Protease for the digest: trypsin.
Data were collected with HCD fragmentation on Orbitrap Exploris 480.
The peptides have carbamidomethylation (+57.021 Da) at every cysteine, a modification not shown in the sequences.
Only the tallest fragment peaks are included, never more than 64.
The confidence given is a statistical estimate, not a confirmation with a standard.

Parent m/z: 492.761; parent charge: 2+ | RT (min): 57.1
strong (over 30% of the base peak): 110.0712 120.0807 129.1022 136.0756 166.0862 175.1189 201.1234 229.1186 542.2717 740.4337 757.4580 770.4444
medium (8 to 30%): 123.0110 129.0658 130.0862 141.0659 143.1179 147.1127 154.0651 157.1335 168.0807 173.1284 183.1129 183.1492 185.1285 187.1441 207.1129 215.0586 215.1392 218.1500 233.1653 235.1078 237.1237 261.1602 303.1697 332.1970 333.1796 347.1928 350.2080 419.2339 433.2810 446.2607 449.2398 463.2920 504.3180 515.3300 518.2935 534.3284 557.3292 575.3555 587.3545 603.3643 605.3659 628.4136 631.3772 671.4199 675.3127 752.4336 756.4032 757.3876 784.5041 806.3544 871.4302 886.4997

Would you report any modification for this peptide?
No, nothing to report.

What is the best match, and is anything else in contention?
LDTIGFYR (90%)

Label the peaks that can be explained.
  175.12 y1
  542.27 y4
  756.40 y6
  871.43 y7
  229.12 b2
  201.12 a2
  120.08 F immonium
  136.08 Y immonium

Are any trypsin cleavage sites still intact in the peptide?
Missed cleavages: none.

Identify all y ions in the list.
y1, y4, y6 and y7.

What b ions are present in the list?
b2.

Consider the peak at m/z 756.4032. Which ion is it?
Peak m/z 756.4032 -> y6: the last 6 residues (TIGFYR), charge 1+.